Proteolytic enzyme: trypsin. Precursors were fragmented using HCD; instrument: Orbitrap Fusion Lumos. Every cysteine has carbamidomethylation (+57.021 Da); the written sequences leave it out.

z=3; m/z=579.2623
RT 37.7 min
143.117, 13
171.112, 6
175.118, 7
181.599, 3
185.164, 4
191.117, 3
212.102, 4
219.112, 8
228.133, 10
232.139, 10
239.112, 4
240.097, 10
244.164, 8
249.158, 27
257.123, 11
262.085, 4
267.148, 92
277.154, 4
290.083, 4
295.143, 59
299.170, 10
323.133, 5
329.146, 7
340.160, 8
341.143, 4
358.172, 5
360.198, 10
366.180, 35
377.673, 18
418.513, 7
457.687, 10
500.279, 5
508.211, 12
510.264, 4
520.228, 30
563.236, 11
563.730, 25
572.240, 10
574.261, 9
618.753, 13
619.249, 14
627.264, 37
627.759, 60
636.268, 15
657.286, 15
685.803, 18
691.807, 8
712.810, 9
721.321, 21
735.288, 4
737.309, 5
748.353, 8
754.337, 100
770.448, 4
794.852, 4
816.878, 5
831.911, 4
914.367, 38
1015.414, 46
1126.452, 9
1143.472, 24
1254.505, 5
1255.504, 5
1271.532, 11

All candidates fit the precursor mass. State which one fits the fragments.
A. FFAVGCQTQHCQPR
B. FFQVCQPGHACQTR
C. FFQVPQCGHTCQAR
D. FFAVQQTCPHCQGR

D, sequence FFAVQQTCPHCQGR. Totals of matched b and y ions: 8 for A, 5 for B, 5 for C and 21 for D.

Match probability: 99%
Ions assigned:
* 175.12 = y1
* 232.14 = y2
* 360.20 = y3
* 520.23 = y4
* 657.29 = y5
* 329.15 = y5++
* 754.34 = y6
* 377.67 = y6++
* 914.37 = y7
* 457.69 = y7++
* 1015.41 = y8
* 508.21 = y8++
* 1143.47 = y9
* 572.24 = y9++
* 1271.53 = y10
* 636.27 = y10++
* 685.80 = y11++
* 721.32 = y12++
* 794.85 = y13++
* 295.14 = b2
* 366.18 = b3
* 737.31 = y6-NH3
* 1126.45 = y9-NH3
* 563.24 = y9-H2O++
* 563.73 = y9-NH3++
* 1254.51 = y10-NH3
* 627.26 = y10-H2O++
* 627.76 = y10-NH3++
* 712.81 = y12-NH3++
* 267.15 = a2
* 143.12 = internal AV-CO
* 171.11 = internal AV
* 191.12 = internal FA-CO
* 219.11 = internal FA
* 228.13 = internal VQ
* 257.12 = internal QQ
* 262.09 = internal TC
* 299.17 = internal AVQ
* 340.16 = internal QQT-H2O
* 358.17 = internal QQT
* 1255.50 = y10-NH3 iso1